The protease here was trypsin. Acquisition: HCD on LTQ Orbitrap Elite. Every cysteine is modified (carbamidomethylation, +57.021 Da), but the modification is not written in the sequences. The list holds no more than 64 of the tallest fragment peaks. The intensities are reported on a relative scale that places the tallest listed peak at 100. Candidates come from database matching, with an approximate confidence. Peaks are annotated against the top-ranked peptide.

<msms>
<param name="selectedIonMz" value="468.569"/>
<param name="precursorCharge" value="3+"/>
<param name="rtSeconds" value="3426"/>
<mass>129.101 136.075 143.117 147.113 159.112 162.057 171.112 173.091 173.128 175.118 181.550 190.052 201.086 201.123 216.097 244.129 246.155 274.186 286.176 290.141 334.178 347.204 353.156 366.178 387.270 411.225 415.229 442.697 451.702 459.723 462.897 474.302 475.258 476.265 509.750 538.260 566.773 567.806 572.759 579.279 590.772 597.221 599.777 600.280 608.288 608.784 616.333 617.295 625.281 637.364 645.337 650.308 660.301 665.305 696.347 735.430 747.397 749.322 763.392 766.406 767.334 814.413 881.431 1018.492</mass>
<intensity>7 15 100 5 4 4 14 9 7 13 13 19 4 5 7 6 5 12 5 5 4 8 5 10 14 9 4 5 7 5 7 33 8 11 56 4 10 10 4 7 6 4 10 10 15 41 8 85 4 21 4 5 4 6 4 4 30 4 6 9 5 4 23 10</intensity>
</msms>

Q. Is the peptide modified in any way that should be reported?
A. No modifications to list.

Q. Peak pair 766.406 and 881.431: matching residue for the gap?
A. Spacing 115.025 -> aspartate (D), residue mass 115.027.

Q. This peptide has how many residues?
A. Residues: 12.

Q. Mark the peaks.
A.
m/z 143.117: a2
m/z 617.295: y10++
m/z 509.750: y8++
m/z 608.784: y10-NH3++
m/z 474.302: y4
m/z 881.431: y7
m/z 637.364: y5
m/z 608.288: y10-H2O++
m/z 136.075: imm. Y
m/z 387.270: y3
m/z 171.112: b2
m/z 175.118: y1
m/z 274.186: y2
m/z 566.773: y9++
m/z 1018.492: y8
m/z 766.406: y6
m/z 173.128: int SL-CO
m/z 216.097: int TN
m/z 201.123: int SL
m/z 767.334: b7
m/z 353.156: int TNH
m/z 749.322: b7-H2O

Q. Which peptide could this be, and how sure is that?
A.
- GITNHDEYSLVR	high

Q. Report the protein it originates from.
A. Talin-1 (Tln1, P26039), residues 120 to 131.

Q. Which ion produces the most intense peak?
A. The peak at m/z 143.117 comes from a2, that is, the first 2 residues (GI), charge 1+, minus CO.

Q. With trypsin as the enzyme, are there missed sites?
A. No site was missed.

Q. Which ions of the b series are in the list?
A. b2 and b7.